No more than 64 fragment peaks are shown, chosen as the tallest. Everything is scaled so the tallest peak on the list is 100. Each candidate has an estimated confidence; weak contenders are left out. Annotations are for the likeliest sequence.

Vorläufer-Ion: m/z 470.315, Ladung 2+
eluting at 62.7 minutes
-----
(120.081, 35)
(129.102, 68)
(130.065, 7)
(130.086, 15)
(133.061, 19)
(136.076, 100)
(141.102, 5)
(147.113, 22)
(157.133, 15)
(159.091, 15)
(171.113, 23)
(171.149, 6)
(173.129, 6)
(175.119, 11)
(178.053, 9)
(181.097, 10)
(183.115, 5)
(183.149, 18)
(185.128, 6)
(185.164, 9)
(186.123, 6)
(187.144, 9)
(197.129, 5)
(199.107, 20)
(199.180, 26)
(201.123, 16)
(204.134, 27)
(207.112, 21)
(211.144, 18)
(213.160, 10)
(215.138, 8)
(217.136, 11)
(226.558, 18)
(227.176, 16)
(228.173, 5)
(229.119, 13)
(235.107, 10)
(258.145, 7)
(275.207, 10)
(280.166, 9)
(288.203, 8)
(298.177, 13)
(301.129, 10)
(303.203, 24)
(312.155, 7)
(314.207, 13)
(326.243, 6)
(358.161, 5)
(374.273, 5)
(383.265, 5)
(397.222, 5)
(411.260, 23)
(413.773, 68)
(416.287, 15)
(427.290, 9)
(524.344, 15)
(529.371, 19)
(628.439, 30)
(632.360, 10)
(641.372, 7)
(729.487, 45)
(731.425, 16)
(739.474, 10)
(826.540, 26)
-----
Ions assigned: 147.113 [y1]; 204.134 [y2]; 303.203 [y3]; 416.287 [y4]; 529.371 [y5]; 628.439 [y6]; 729.487 [y7]; 826.540 [y8]; 413.773 [y8++]; 211.144 [b2]; 411.260 [b4]; 524.344 [b5]; 129.102 [y1-H2O]; 130.086 [y1-NH3]; 186.123 [y2-H2O]; 183.149 [a2]; 383.265 [a4]; 280.166 [PTV-H2O internal]; 298.177 [PTV internal]; 314.207 [TVL internal]; 326.243 [VLI internal]; 427.290 [TVLI internal]
Peptide: IPTVLIVGK
Match confidence: 0.50
Close rivals: LPTVLIVGK - 0.50

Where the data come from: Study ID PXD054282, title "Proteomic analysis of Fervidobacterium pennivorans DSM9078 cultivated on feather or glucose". Sample species: Fervidobacterium pennivorans DSM 9078. Sample details: strain: DSM 9078; genome: CP003260. Proteolysis: trypsin. Analysis was carried out on Orbitrap Exploris 480.